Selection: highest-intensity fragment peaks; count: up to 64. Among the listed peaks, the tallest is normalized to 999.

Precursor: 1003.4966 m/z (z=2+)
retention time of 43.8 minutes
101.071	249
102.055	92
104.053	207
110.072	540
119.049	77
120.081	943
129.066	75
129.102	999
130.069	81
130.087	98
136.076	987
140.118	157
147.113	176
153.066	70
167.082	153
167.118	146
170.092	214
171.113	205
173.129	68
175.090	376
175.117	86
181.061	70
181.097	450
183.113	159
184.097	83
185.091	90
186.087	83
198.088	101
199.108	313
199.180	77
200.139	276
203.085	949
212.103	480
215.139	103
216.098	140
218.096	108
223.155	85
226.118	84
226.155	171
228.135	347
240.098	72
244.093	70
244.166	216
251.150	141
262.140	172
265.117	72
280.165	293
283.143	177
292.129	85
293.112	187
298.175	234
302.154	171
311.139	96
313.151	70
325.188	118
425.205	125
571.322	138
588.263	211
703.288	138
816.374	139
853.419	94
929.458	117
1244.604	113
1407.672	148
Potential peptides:
#1 MAVPTVYSK[+100.0160]LLDYYDK 90%
Modifications: succinylation on K9
Calculated mass: 2004.9754 Da
Matched intensity: 42%
Bonds covered: 11 of 15
Protein match: Malonate--CoA ligase ACSF3, mitochondrial (Acsf3, Q3URE1)
Position in protein: 291-306
Organism: Mus musculus
Cleavage: one end was not made by the enzyme
Order taken from the database: M1-A2, P4-V6, S8-K9
Peak annotations: {"104.053": "immonium M", "129.102": "y1-H2O", "130.087": "y1-NH3", "136.076": "immonium Y", "147.113": "y1", "175.090": "a2", "203.085": "b2", "262.140": "y2", "280.165": "internal VPT-H2O", "298.175": "internal VPT", "302.154": "b3", "425.205": "y3", "588.263": "y4", "703.288": "y5", "816.374": "y6", "929.458": "y7", "1244.604": "y9", "1407.672": "y10"}

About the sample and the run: Organism of origin: Mus musculus. Sample conditions: strain: C57BL/6; material: brain tissue; treatment: sham (saline injection); time: 3 days after surgery; extract: succinyllysine-enriched peptides. Enzyme: trypsin. Data were collected with HCD fragmentation on Q Exactive HF.